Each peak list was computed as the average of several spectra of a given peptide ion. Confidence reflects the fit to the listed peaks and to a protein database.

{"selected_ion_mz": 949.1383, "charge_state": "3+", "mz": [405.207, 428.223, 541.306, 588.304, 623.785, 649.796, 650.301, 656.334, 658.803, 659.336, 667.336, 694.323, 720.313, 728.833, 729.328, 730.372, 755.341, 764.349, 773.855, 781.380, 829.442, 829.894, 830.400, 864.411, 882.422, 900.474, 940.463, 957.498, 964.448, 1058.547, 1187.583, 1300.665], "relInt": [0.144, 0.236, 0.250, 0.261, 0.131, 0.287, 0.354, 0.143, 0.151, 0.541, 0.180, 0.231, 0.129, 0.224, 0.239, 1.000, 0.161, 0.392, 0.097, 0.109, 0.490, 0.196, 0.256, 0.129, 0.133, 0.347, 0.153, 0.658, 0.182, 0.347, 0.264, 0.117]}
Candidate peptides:
1) QLYYVNTFESAASAIETGAVAAENVAR	99%
Mods: none
Formula: C125H193N33O43
Monoisotopic mass: 2844.3930 Da
Backbone bonds with an ion: 13 of 26
Peak assignments: b3+ = 405.207, y5+ = 588.304, y6+ = 659.336, b5+ = 667.336, y7+ = 730.372, b6-NH3+ = 764.349, b6+ = 781.380, y8+ = 829.442, b7-H2O+ = 864.411, b7+ = 882.422, y9+ = 900.474, y10-NH3+ = 940.463, y10+ = 957.498, y11+ = 1058.547, y12+ = 1187.583, y13+ = 1300.665

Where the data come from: Origin (species): Zea mays. Fragmentation used: CID.